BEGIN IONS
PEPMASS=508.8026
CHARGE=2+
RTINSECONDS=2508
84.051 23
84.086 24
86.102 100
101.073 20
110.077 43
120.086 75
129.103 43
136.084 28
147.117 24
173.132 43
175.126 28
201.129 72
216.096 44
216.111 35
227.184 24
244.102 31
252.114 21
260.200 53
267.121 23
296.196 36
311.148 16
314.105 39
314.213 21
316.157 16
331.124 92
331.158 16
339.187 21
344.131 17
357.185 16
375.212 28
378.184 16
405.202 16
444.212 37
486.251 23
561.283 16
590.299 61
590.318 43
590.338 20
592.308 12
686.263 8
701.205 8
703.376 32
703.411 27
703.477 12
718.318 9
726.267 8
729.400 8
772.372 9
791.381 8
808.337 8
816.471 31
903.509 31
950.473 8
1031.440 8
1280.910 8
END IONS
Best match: LSLLSQDLK
P(correct): 99%
Also possible: none
PTMs: none; Elemental formula: C45H81N11O15; Theoretical neutral mass: 1015.5914 Da; Precursor error: -0.7 ppm; Explained intensity: 42%; Cleavages seen: 7 of 8; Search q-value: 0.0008; Precursor neutral mass: 1015.591 Da
Annotation:
- 101.073: imm(Q)
- 129.103: y1-H2O+
- 147.117: y1+
- 173.132: a2+
- 201.129: b2+
- 260.200: y2+
- 296.196: b3-H2O+
- 314.213: b3+
- 331.124: internal SQD
- 357.185: internal QDL
- 375.212: y3+
- 444.212: internal LSQD
- 486.251: y4-NH3+
- 590.318: y5+
- 703.411: y6+
- 816.471: y7+
- 903.509: y8+

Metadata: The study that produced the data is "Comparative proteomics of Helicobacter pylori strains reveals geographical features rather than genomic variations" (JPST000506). Recorded for this sample: organism: Helicobacter pylori. Protein cleavage by trypsin.